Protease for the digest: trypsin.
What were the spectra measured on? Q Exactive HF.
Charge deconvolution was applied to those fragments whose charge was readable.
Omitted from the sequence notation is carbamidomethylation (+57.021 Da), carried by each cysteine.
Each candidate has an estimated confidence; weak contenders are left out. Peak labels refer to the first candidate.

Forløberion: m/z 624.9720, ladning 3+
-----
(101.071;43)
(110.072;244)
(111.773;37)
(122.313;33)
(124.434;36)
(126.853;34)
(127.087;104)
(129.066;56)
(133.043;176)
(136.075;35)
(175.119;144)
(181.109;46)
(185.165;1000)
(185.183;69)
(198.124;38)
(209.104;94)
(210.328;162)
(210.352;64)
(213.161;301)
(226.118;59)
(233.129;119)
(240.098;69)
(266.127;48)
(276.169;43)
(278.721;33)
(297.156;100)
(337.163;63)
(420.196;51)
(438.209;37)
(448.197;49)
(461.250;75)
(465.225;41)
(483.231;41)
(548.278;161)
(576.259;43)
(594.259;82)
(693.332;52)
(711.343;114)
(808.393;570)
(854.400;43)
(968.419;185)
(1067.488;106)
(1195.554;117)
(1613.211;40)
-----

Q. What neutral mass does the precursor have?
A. 1871.894 Da, from (m/z − 1.00728) × 3.

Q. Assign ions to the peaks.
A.
| m/z | ion |
|---|---|
| 185.165 | a2 |
| 808.393 | y7 |
| 213.161 | b2 |
| 110.072 | imm. H |
| 968.419 | y8 |
| 133.043 | imm. C(cam) |
| 548.278 | y5 |
| 175.119 | y1 |
| 1195.554 | y10 |
| 711.343 | y6 |
| 1067.488 | y9 |
| 209.104 | AH internal |
| 461.250 | y4 |
| 337.163 | QAH internal |
| 693.332 | y6-H2O |
| 266.127 | y5-NH3++ |
| 181.109 | AH-CO internal |
| 276.169 | y2 |
| 101.071 | imm. Q |
| 136.075 | imm. Y |

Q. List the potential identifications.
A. LVEQAHQVCPYSNATR, 99%